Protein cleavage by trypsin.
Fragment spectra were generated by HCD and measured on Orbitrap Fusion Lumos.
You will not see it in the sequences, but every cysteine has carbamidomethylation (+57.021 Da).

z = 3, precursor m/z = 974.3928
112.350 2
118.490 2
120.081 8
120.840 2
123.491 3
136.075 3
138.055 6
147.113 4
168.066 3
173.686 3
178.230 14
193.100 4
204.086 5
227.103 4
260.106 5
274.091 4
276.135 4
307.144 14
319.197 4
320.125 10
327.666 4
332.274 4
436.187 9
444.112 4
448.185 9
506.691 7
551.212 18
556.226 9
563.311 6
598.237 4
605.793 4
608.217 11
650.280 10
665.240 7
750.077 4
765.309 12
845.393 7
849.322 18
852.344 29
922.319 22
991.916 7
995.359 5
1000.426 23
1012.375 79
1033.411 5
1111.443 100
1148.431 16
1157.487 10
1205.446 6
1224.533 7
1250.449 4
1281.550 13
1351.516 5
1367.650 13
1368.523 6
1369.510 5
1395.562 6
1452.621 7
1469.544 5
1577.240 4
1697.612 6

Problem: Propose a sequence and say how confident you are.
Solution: DGFQCGPCPEGYTGNGIVCSDVDECK, near certain, 99%

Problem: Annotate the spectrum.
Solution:
mz,ion
147.11,y1
307.14,y2
436.19,y3
551.21,y4
650.28,y5
765.31,y6
852.34,y7
1012.38,y8
506.69,y8^2+
1111.44,y9
556.23,y9^2+
1224.53,y10
1281.55,y11
1452.62,y13
1000.43,y18^2+
1157.49,y21^2+
320.13,b3
448.19,b4
608.22,b5
665.24,b6
922.32,b8
1148.43,b10
1205.45,b11
1368.52,b12
1469.54,b13
1697.61,b16
995.36,y8-17
991.92,y18-17^2+
227.10,PE internal
260.11,VC internal
276.14,FQ internal
120.08,imm F
136.08,imm Y

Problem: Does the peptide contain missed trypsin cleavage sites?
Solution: Zero.